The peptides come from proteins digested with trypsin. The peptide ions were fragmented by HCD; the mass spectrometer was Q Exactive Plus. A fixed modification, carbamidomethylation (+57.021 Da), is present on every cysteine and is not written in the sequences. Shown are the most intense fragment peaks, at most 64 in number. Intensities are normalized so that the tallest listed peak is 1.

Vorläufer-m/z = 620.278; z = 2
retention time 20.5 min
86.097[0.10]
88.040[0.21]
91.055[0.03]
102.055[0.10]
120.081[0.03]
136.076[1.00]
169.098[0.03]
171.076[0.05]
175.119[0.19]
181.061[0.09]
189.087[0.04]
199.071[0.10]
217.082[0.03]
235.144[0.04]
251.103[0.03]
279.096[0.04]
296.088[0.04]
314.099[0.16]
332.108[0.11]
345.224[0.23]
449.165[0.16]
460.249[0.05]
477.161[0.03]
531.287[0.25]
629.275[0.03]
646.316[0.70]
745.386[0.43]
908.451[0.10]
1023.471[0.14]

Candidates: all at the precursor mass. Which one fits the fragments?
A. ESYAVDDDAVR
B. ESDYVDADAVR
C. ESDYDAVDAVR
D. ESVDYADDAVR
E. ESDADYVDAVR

B

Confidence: very high, 99%
Peak assignments:
88.040 D immonium
102.055 a1
136.076 Y immonium
175.119 y1
189.087 a2
199.071 b2-H2O
217.082 b2
251.103 internal-DY-CO
279.096 internal-DY
314.099 b3-H2O
332.108 b3
345.224 y3
460.249 y4
477.161 b4-H2O
531.287 y5
646.316 y6
745.386 y7
908.451 y8
1023.471 y9